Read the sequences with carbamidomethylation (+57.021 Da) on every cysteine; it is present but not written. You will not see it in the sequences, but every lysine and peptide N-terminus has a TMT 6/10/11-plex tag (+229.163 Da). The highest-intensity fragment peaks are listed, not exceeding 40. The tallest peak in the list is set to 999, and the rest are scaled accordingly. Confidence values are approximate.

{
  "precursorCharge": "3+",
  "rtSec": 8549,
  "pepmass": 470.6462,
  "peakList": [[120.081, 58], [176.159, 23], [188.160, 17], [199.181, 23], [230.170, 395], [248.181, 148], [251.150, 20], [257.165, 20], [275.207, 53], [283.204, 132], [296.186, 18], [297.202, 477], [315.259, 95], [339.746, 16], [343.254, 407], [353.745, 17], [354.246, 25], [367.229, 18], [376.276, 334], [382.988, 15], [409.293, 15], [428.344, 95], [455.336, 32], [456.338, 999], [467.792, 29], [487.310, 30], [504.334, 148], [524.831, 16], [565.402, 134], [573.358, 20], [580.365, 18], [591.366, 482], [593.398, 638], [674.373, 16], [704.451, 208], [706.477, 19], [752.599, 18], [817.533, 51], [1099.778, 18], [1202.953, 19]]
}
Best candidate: LIHLLSQK - confident, 99%
PTMs: only the fixed ones
Calculated monoisotopic mass: 1408.9172 Da
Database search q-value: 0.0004
Protein match: Patatin-like phospholipase domain-containing protein 6 (PNPLA6, Q8IY17)
Taxon: Homo sapiens
Peak annotations: 230.170 (tag ion) | 251.150 (internal-IH) | 296.186 (y3++) | 297.202 (b3++) | 315.259 (a1) | 343.254 (b1) | 353.745 (b4++) | 376.276 (y1) | 428.344 (a2) | 456.338 (b2) | 487.310 (y2-NH3) | 504.334 (y2) | 565.402 (a3) | 573.358 (y3-H2O) | 591.366 (y3) | 593.398 (b3) | 704.451 (y4) | 706.477 (b4) | 817.533 (y5)

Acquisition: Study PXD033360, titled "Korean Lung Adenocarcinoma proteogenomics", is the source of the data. Source species: Homo sapiens. Sample conditions: material: lung tissue; clinical group: never-smoker lung adenocarcinoma without EGFR or ALK alteration; extract: tryptic peptides, high-pH reversed-phase fraction, global proteome; fraction: 11. Protease: trypsin. Fragmentation: HCD; instrument: Q Exactive.